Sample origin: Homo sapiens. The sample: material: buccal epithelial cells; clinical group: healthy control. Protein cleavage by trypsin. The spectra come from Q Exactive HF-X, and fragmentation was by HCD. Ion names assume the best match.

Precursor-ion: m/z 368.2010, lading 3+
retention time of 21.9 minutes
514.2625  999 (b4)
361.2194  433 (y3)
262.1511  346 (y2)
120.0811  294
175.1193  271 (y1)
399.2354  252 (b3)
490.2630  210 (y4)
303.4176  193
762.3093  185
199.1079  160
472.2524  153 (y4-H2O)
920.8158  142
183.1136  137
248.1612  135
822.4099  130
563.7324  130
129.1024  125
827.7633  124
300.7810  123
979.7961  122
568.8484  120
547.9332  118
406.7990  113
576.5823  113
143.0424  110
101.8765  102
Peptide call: RELDVEVSR (prob. 99%)
PTMs: none; Theoretical neutral mass: 1101.5778 Da; Backbone bonds with an ion: 6 of 8; Organism: Homo sapiens; Residues whose order the peaks leave open: R1-L3